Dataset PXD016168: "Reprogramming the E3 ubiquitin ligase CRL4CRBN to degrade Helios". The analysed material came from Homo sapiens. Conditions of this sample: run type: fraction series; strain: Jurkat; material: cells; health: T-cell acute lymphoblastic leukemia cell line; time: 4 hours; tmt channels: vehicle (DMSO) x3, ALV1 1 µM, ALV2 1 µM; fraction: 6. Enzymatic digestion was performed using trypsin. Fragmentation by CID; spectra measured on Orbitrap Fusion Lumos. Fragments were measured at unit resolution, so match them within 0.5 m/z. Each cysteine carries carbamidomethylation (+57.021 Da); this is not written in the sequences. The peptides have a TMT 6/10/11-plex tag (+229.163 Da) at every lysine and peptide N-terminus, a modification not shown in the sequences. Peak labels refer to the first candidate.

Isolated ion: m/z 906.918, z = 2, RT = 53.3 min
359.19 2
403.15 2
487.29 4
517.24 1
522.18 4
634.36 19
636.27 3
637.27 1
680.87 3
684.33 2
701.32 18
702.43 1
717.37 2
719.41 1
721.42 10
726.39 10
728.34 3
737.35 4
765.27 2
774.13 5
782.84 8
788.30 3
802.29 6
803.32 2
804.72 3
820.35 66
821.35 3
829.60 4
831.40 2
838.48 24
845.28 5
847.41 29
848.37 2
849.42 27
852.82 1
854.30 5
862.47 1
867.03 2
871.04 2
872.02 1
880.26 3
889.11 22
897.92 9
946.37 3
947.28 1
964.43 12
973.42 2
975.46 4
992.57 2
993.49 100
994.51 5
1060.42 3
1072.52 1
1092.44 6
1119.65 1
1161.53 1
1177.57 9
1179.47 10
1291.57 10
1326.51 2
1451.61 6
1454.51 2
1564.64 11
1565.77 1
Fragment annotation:
ion	m/z
b_1	359.19
b_2	487.29
y_4	522.18
b_3	634.36
y_5	636.27
y_5 13C	637.27
b_4	721.42
y_7-H2O	802.29
y_7	820.35
b_5-H2O	831.40
b_5	849.42
precursor-H2O 2+	897.92
y_9-H2O	946.37
y_9	964.43
b_7-H2O	975.46
b_7	993.49
b_7 13C	994.51
b_8-H2O	1072.52
y_10	1092.44
y_11-H2O	1161.53
b_9	1177.57
y_11	1179.47
b_10	1291.57
b_11	1451.61
b_12	1564.64
b_12 13C	1565.77
Candidate: EQFSQGSPSNCLET
Match probability: 99%
Could also be: none
Modified residues: only the fixed ones; Elemental formula: C72[13C]4H118N19[15N]O29S; Explained intensity: 64%; Bond coverage: 10 of 13; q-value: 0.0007; Protein match: Fructose-2,6-bisphosphatase TIGAR (TIGAR, Q9NQ88); Neutral mass: 1811.821 Da